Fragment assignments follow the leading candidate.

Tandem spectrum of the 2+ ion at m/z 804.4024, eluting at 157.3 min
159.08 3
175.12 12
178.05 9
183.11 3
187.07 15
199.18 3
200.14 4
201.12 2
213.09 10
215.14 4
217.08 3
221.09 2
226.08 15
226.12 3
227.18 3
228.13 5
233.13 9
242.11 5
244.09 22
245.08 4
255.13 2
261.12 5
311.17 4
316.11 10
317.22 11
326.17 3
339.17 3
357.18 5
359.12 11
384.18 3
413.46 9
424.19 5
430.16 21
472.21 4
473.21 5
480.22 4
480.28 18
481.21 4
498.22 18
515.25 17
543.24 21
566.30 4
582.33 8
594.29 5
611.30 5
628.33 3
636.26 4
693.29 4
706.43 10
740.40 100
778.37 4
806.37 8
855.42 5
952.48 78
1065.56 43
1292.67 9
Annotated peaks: {"y3": 317.22, "y4": 480.28, "y6": 740.40, "y7": 855.42, "y8": 952.48, "y9": 1065.56, "b2": 187.07, "b3": 316.11, "b4": 430.16, "b5": 543.24, "a2": 159.08, "a5": 515.25, "internal-IL-CO": 199.18, "internal-NI-CO": 200.14, "internal-PD": 213.09, "internal-DE-CO": 217.08, "internal-YG": 221.09, "internal-EN-H2O": 226.08, "internal-IL": 227.18, "internal-NI": 228.13, "internal-PY-CO": 233.13, "internal-EN": 244.09, "internal-DE": 245.08, "internal-PY": 261.12, "internal-LPD": 326.17, "internal-ENI-H2O": 339.17, "internal-ENI": 357.18, "internal-DEN": 359.12, "internal-PYY": 424.19, "internal-DENI": 472.21, "internal-PDPY": 473.21, "internal-PYYG": 481.21, "internal-PYYGL": 594.29, "internal-PDPYY": 636.26}
Top hit: ADENILPDPYYGLK
P(correct): 99%
Lower-ranked matches: nothing close
Modified residues: none; Calculated mass: 1606.7879 Da; Mass error: +1.5 ppm; Intensity explained: 78%; Bond coverage: 9 of 13; Species: Mus musculus; Measured neutral mass: 1606.790 Da; Order not fixed by the main ion series: A1-D2, P9-Y10, G12-K14

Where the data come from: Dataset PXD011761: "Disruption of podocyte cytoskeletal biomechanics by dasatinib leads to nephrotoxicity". The sample material stems from Mus musculus. Recorded for this sample: strain: conditionally immortalized mouse podocyte line; material: differentiated podocytes (cultured cells); treatment: dasatinib; dose: 2 µM; time: 1 h treatment; extract: phosphotyrosine immunoprecipitation, in-gel trypsin digest. The proteins had been digested by trypsin. Spectrometer: Q Exactive.